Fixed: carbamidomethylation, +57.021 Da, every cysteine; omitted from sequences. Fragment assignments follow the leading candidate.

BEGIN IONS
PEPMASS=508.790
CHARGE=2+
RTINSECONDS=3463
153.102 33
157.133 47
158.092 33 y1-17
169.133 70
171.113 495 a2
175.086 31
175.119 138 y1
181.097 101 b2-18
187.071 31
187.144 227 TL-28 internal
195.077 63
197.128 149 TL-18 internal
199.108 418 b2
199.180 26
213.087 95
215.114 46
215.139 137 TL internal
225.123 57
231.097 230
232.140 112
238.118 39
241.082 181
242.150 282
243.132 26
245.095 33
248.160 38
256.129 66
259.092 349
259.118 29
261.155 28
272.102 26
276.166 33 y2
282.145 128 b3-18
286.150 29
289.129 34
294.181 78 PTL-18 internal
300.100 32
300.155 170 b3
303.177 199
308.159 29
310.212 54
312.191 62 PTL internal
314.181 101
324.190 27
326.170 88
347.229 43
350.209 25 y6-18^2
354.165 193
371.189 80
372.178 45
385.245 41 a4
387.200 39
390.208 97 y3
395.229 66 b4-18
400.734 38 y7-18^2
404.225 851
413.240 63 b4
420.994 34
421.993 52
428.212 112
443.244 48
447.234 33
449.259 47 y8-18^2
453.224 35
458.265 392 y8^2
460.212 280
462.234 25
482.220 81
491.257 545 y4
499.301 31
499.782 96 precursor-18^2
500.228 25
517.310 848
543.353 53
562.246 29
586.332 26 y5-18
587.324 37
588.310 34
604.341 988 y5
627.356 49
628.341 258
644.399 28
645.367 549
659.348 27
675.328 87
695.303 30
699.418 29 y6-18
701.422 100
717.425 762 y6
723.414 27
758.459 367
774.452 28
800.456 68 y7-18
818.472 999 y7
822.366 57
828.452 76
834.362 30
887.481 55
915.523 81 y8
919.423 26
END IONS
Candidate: TPTLLTNTR (0.99)
PTMs: none
Molecular formula: C43H77N13O15
Theoretical neutral mass: 1015.5662 Da
Explained intensity: 47%
Cleavages seen: 8 of 8
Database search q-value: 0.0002
Peptide ends: one end was not made by the enzyme
Order not shown by the fragments: none

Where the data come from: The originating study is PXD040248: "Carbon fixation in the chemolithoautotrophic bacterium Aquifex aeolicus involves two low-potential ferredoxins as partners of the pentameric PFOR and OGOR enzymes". Species: Aquifex aeolicus. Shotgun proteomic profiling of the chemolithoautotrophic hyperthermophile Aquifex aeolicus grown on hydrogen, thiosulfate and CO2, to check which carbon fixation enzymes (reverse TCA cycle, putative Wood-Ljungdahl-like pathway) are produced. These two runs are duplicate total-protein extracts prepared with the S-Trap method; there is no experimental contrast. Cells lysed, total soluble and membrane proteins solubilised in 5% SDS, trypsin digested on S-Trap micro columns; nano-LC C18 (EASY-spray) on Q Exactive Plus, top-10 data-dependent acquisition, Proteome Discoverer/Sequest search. Conditions of this sample: strain: VF5; material: cells; medium: SME mineral medium with thiosulfate under H2/CO2; time: late exponential phase; extract: total protein extract (5% SDS), S-Trap digestion. Cleaved with trypsin. Note that fragmentation was by HCD.